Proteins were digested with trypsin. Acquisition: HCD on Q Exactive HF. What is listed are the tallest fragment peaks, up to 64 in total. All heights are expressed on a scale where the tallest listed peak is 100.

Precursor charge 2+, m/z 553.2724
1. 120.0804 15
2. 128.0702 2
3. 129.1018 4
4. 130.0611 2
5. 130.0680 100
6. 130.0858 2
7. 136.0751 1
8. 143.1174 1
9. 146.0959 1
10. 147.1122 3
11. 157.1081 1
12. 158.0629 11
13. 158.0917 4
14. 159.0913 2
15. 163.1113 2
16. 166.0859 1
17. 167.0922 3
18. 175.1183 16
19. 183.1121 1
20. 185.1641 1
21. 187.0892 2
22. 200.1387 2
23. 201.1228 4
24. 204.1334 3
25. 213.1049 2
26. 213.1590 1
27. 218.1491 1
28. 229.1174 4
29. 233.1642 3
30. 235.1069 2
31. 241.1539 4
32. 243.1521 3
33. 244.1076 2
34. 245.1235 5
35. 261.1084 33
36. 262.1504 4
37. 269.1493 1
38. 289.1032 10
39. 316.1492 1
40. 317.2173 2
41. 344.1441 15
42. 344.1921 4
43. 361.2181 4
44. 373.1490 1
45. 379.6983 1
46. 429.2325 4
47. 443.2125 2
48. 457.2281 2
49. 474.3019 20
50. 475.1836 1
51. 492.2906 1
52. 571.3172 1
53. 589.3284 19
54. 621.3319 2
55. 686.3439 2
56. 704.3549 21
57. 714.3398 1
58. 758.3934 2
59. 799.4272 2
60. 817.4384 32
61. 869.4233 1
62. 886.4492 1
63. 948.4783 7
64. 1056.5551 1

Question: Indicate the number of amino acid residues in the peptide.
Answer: Residue count: 9.

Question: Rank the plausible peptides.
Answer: [Delta:H(2)C(2)]-MMLDDIVSR
Probability: 0.90
Not ruled out: none

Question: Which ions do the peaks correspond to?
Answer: a1+ (130.0680) | a2+ (261.1084) | y7+ (817.4384) | y6+ (704.3549) | y4+ (474.3019) | y5+ (589.3284) | y1+ (175.1183) | int LDD (344.1441) | b1+ (158.0629) | b2+ (289.1032) | y8+ (948.4783) | y2-NH3+ (245.1235) | y2+ (262.1504) | y3+ (361.2181) | int LD (229.1174) | y3-NH3+ (344.1921) | int LD-CO (201.1228) | y1-NH3+ (158.0917) | y7-H2O+ (799.4272) | y6-H2O+ (686.3439) | int LDDI (457.2281) | int DDIV (443.2125) | int IV (213.1590) | int MLDD (475.1836) | int IV-CO (185.1641) | y1-H2O+ (157.1081) | y5-H2O+ (571.3172)